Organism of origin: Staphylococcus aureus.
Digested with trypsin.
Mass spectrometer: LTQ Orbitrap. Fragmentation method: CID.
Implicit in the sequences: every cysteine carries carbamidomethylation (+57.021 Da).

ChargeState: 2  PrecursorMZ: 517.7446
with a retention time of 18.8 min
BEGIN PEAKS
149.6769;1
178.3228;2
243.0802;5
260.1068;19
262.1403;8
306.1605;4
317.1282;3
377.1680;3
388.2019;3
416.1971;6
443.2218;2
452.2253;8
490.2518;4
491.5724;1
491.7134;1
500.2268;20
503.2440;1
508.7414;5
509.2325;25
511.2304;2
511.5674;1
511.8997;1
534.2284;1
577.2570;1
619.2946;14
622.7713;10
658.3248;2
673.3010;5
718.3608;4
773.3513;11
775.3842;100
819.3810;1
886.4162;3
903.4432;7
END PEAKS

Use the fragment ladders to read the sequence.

The precursor at m/z 517.7446, charge 2+, has a neutral mass of 1033.475 Da.

y-ion series, C-terminus onward, starting at 19.018 (water plus a proton):
y2 262.1403: +243.1225 = perhaps D + K, or R + S (order unknown)
y3 377.1680: +115.0277 = D
y4 490.2518: +113.0838 = L/I
y5 619.2946: +129.0428 = E
y6 718.3608: +99.0662 = V
y7 775.3842: +57.0234 = G
y8 903.4432: +128.0590 = Q
Intact peptide (MH+) less the final y ion: 131.04 = M

b fragments, read from the N-terminus, starting with one proton (1.007):
b2 260.1068: +259.0995 = perhaps C(+57.02) + V, or M + Q (order unknown)
b3 317.1282: +57.0214 = G
b4 416.1971: +99.0689 = V
b6 658.3248: +242.1277 = perhaps E + L/I, or K + N (order unknown)
b7 773.3513: +115.0265 = D
Last b -> MH+ - H2O (whole peptide): 243.12 = perhaps D + K, or G + W, or R + S (order unknown)

What the steps support is MQGVELD[243.1225 Da]; they leave the rest open. I and L are not distinguished.

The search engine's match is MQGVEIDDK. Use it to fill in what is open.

Gap 243.1225 -> DK (243.122)
Whole peptide: calculated 1033.475 Da, measured 1033.475.

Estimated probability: 99%
Matched peaks:
ion	m/z
y(7)	775.3842
precursor-17^2	509.2325
b(2)	260.1068
y(5)	619.2946
b(7)	773.3513
y(8)^2	452.2253
y(2)	262.1403
y(8)	903.4432
b(4)	416.1971
b(2)-17	243.0802
precursor-18^2	508.7414
y(4)	490.2518
y(6)	718.3608
y(8)-17	886.4162
y(3)	377.1680
b(3)	317.1282
a(4)	388.2019
y(8)-18^2	443.2218
b(6)	658.3248